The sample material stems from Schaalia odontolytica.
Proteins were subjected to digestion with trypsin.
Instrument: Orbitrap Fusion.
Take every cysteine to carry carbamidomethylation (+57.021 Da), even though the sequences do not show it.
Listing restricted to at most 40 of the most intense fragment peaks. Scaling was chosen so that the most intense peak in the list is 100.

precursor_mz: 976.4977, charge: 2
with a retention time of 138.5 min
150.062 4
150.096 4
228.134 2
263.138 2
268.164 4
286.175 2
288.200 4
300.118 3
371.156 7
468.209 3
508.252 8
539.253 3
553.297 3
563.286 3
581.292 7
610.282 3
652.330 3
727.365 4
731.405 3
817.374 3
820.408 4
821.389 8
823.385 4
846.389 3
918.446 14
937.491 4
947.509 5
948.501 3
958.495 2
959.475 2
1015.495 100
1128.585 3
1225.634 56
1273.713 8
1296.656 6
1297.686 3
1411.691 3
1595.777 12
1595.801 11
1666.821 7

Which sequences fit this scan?
VSVAPSDAPLPPPGQYNSR
Confidence: 99%

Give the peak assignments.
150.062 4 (none)
150.096 4 (none)
228.134 2 (none)
263.138 2 (none)
268.164 4 (b3-H2O)
286.175 2 (b3)
288.200 4 (none)
300.118 3 (int. PSD)
371.156 7 (int. APSD)
468.209 3 (int. PSDAP)
508.252 8 (y9 2+)
539.253 3 (y4)
553.297 3 (none)
563.286 3 (none)
581.292 7 (int. PSDAPL)
610.282 3 (none)
652.330 3 (none)
727.365 4 (b8)
731.405 3 (none)
817.374 3 (none)
820.408 4 (none)
821.389 8 (y7)
823.385 4 (none)
846.389 3 (none)
918.446 14 (y8)
937.491 4 (b10)
947.509 5 (none)
948.501 3 (none)
958.495 2 (none)
959.475 2 (none)
1015.495 100 (y9)
1128.585 3 (y10)
1225.634 56 (y11)
1273.713 8 (none)
1296.656 6 (y12)
1297.686 3 (none)
1411.691 3 (y13)
1595.777 12 (y15)
1595.801 11 (none)
1666.821 7 (y16)

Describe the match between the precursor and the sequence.
Error +0.5 ppm vs. calculated m/z 976.4972.

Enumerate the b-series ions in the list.
b3, b8 and b10.

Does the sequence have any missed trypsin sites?
No, none.

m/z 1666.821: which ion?
Ion y16 is the peak at m/z 1666.821: the last 16 residues (APSDAPLPPPGQYNSR), charge 1+.